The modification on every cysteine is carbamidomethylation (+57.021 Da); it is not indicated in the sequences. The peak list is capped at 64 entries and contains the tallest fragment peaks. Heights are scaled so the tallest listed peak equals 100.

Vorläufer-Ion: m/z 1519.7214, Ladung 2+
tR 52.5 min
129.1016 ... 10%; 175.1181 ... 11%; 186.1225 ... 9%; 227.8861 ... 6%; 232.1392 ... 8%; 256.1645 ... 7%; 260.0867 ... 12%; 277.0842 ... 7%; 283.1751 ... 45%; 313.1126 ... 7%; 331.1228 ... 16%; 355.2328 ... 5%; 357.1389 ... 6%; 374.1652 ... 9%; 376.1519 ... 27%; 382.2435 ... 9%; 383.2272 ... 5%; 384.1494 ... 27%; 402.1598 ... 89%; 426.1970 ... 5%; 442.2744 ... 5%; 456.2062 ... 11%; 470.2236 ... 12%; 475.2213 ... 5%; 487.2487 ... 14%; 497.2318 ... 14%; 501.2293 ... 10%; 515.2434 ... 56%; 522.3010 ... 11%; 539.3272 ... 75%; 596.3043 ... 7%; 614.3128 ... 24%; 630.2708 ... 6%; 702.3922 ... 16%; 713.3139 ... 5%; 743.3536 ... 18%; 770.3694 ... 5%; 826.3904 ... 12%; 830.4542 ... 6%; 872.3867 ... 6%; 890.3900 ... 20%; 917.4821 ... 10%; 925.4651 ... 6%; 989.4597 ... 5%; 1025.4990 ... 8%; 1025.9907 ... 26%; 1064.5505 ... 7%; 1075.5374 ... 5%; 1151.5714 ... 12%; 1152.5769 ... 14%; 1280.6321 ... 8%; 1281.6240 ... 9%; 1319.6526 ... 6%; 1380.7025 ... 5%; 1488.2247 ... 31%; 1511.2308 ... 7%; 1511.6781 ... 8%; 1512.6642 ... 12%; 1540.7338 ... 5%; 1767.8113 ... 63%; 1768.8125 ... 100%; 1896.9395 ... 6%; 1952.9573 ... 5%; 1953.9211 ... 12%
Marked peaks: 175.1181 = y1+ +R, 232.1392 = y2+ +G, 442.2744 = y4+ +PL, 539.3272 = y5+ +P, 702.3922 = y6+ +Y, 830.4542 = y7+ +Q, 917.4821 = y8+ +S, 1064.5505 = y9+ +F, 1151.5714 = y10+ +S, 1280.6321 = y11+ +E, 1767.8113 = y15+, 1025.4990 = y18++ +PGK, 260.0867 = b3+ +SGD, 331.1228 = b4+ +A, 402.1598 = b5+ +A, 515.2434 = b6+ +I, 614.3128 = b7+ +V, 743.3536 = b8+ +E, 890.3900 = b9+ +M(+15.99), 989.4597 = b10+ +V, 522.3010 = y5-NH3+, 313.1126 = b4-H2O+, 384.1494 = b5-H2O+, 497.2318 = b6-H2O+, 596.3043 = b7-H2O+, 826.3904 = b9-CH4SO+, 872.3867 = b9-H2O+, 925.4651 = b10-CH4SO+, 374.1652 = a5+, 487.2487 = a6+, 186.1225 = int. GK, 256.1645 = int. AAI, 277.0842 = int. EM(+15.99), 283.1751 = int. PGK, 355.2328 = int. AAIV, 376.1519 = int. VEM(+15.99), 382.2435 = int. VPGK, 475.2213 = int. VEM(+15.99)V, 1152.5769 = y10+ M+1, 1768.8125 = y15+ M+1
Putative IDs: {"SGDAAIVEM(+15.99)VPGKPMCVESFSQYPPLGR": "99%"}
Molecular formula: C132H208N34O42S3 | Theoretical neutral mass: 3037.4348 Da | Precursor error: -2.1 ppm | From protein: Elongation factor 1-alpha 2 (EEF1A2, Q05639) | Organism: Homo sapiens

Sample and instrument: The sample was obtained from Homo sapiens. Experimental condition: clinical group: histologically normal; time: fetal; material: heart; extract: basic reversed-phase peptide fractionation; method: basic reversed-phase fractionation, LTQ Orbitrap Elite; fraction: 28. Digestion was done with trypsin. Ions fragmented via HCD.